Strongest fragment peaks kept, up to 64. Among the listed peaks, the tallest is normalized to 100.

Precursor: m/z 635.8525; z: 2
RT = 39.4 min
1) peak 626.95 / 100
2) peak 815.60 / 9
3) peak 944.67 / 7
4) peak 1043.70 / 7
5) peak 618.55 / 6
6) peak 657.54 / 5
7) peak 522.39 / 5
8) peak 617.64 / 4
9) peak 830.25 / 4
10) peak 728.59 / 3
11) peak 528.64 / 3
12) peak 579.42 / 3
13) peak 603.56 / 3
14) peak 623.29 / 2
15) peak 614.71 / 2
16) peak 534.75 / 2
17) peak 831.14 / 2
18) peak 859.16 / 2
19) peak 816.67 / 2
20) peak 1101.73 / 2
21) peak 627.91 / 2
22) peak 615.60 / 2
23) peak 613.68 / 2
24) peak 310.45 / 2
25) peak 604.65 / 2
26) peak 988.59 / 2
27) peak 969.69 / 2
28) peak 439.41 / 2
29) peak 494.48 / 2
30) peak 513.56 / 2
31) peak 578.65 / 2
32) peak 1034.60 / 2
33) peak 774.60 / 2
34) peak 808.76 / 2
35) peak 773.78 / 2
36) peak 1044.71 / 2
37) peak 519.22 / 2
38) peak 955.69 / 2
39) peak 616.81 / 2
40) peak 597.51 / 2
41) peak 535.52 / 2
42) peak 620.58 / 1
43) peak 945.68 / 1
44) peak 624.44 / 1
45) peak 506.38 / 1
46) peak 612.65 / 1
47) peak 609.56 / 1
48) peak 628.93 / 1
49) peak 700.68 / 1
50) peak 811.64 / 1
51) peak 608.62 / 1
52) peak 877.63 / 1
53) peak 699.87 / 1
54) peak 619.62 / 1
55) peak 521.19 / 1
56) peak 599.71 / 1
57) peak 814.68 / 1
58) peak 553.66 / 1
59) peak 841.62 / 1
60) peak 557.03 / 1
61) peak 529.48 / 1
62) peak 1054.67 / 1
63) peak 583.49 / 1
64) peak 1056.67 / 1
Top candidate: QVVESAYEVIK[Label:13C(6)], 99%
PTMs: a heavy SILAC label on K11 | Calculated mass: 1269.6912 Da | Precursor error: -0.6 ppm | Share of listed intensity explained: 60% | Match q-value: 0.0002 | Protein: L-lactate dehydrogenase A chain (LDHA, P00338) | Protein positions: 233-243 | Protein's organism: Homo sapiens
Fragment assignments:
1) peak 626.95 / 100 (precursor-H2O++)
2) peak 815.60 / 9 (y7)
3) peak 944.67 / 7 (y8)
4) peak 1043.70 / 7 (y9)
5) peak 618.55 / 6 (unassigned)
6) peak 657.54 / 5 (y5)
7) peak 522.39 / 5 (y9++)
8) peak 617.64 / 4 (unassigned)
9) peak 830.25 / 4 (unassigned)
10) peak 728.59 / 3 (y6)
11) peak 528.64 / 3 (unassigned)
12) peak 579.42 / 3 (unassigned)
13) peak 603.56 / 3 (unassigned)
14) peak 623.29 / 2 (unassigned)
15) peak 614.71 / 2 (unassigned)
16) peak 534.75 / 2 (unassigned)
17) peak 831.14 / 2 (unassigned)
18) peak 859.16 / 2 (unassigned)
19) peak 816.67 / 2 (y7 13C)
20) peak 1101.73 / 2 (b10-NH3)
21) peak 627.91 / 2 (unassigned)
22) peak 615.60 / 2 (unassigned)
23) peak 613.68 / 2 (unassigned)
24) peak 310.45 / 2 (unassigned)
25) peak 604.65 / 2 (unassigned)
26) peak 988.59 / 2 (unassigned)
27) peak 969.69 / 2 (unassigned)
28) peak 439.41 / 2 (unassigned)
29) peak 494.48 / 2 (unassigned)
30) peak 513.56 / 2 (unassigned)
31) peak 578.65 / 2 (unassigned)
32) peak 1034.60 / 2 (unassigned)
33) peak 774.60 / 2 (unassigned)
34) peak 808.76 / 2 (unassigned)
35) peak 773.78 / 2 (unassigned)
36) peak 1044.71 / 2 (y9 13C)
37) peak 519.22 / 2 (unassigned)
38) peak 955.69 / 2 (unassigned)
39) peak 616.81 / 2 (unassigned)
40) peak 597.51 / 2 (unassigned)
41) peak 535.52 / 2 (unassigned)
42) peak 620.58 / 1 (unassigned)
43) peak 945.68 / 1 (y8 13C)
44) peak 624.44 / 1 (unassigned)
45) peak 506.38 / 1 (unassigned)
46) peak 612.65 / 1 (unassigned)
47) peak 609.56 / 1 (unassigned)
48) peak 628.93 / 1 (unassigned)
49) peak 700.68 / 1 (unassigned)
50) peak 811.64 / 1 (unassigned)
51) peak 608.62 / 1 (unassigned)
52) peak 877.63 / 1 (unassigned)
53) peak 699.87 / 1 (unassigned)
54) peak 619.62 / 1 (unassigned)
55) peak 521.19 / 1 (unassigned)
56) peak 599.71 / 1 (unassigned)
57) peak 814.68 / 1 (unassigned)
58) peak 553.66 / 1 (unassigned)
59) peak 841.62 / 1 (unassigned)
60) peak 557.03 / 1 (unassigned)
61) peak 529.48 / 1 (unassigned)
62) peak 1054.67 / 1 (unassigned)
63) peak 583.49 / 1 (unassigned)
64) peak 1056.67 / 1 (unassigned)

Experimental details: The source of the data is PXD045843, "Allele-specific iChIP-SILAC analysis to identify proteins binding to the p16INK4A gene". The sample analysed here came from Homo sapiens. Recorded for this sample: strain: HCT116; material: cells; treatment: anti-FLAG immunoprecipitation (iChIP of p16INK4A locus). Digestion: trypsin. For these measurements the instrument was LTQ Orbitrap Velos and fragmentation was done by CID. The fragment scans are low resolution (about ±0.5 m/z).